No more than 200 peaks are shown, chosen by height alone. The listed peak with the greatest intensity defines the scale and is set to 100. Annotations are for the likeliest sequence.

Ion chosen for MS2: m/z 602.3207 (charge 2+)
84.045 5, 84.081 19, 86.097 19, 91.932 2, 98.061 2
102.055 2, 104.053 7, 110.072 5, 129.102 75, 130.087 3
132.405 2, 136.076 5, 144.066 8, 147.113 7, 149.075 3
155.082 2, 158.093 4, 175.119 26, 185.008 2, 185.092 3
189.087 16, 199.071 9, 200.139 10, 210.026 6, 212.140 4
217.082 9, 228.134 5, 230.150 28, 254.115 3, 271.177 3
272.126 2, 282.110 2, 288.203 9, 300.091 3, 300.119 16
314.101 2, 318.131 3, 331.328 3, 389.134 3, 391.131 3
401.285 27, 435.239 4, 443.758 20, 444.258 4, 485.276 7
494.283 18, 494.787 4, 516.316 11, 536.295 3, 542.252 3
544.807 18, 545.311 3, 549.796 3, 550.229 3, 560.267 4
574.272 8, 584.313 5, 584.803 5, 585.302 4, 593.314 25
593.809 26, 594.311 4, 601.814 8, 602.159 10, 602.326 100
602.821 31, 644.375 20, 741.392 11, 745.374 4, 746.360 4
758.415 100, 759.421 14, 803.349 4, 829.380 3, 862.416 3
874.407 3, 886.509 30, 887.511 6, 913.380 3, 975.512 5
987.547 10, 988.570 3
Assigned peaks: 84.045 (imm(Q-NH3)), 84.081 (imm(K-NH3)), 86.097 (imm(L/I)), 158.093 (y1-NH3), 175.119 (y1), 189.087 (a2), 199.071 (b2-H2O), 212.140 (internal TK-H2O), 217.082 (b2), 230.150 (internal TK), 271.177 (y2-NH3), 272.126 (b5-NH3++), 288.203 (y2), 300.119 (b3-H2O), 318.131 (b3), 401.285 (y3), 443.758 (y7++), 444.258 (y7++ isotope), 485.276 (y8-H2O++), 494.283 (y8++), 494.787 (y8++ isotope), 516.316 (y4), 536.295 (y9-NH3++), 542.252 (b5-H2O), 544.807 (y9++), 545.311 (y9++ isotope), 560.267 (b5), 593.314 (precursor-H2O++), 593.809 (precursor-NH3++), 594.311 (precursor-NH3++ isotope), 644.375 (y5), 741.392 (y6-NH3), 758.415 (y6), 759.421 (y6 isotope), 803.349 (b7), 886.509 (y7), 887.511 (y7 isotope), 987.547 (y8)
Candidates:
1. DTTKNQDILR (50%)
2. DTTKNQDLLR (50%)
The sequence fits with Ile and with Leu.
Neutral mass: 1202.627 Da

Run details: The sample was taken from Arabidopsis thaliana. Arabidopsis plants expressing tagged URT1 or a mutant form (m1URT1) were used for immunoprecipitation with formaldehyde crosslinking, followed by LC-MS/MS to find URT1 interacting proteins. Tagged-URT1 pull-downs were compared with control pull-downs from Col-0 or GFP-only plants. Digestion: trypsin.